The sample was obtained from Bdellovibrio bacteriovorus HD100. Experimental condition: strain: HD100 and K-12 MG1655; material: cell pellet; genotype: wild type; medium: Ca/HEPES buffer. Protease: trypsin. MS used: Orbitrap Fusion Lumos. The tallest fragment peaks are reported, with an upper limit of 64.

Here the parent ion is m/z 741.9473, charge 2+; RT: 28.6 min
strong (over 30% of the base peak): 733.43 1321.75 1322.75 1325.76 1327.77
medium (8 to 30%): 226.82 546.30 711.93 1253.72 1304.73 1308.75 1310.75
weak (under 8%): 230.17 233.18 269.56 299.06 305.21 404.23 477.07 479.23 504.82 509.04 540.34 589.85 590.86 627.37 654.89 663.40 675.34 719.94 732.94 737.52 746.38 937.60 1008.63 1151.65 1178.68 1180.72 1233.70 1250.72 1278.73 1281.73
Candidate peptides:
  (+304.21)-K(+304.21)AEAATQR - 0.99
Molecular formula: C51[13C]14H113N15[15N]4O19; Monoisotopic mass: 1481.8811 Da; Precursor error: -0.7 ppm; Bond coverage: 7 of 7; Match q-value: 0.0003; Protein match: Chaperone protein DnaK (dnaK, Q6MNF8); Taxon: Bdellovibrio bacteriovorus; Stretches of unproven order: none
Fragment ions: y3 = 404.23 | y5 = 546.30 | y6 = 675.34 | y7 = 746.38 | b1 = 737.52 | b3 = 937.60 | b4 = 1008.63 | b4^2 = 504.82 | b5^2 = 540.34 | b6 = 1180.72 | b6^2 = 590.86 | b7^2 = 654.89 | precursor-18^2 = 732.94 | precursor-17^2 = 733.43 | cleaved tag = 305.21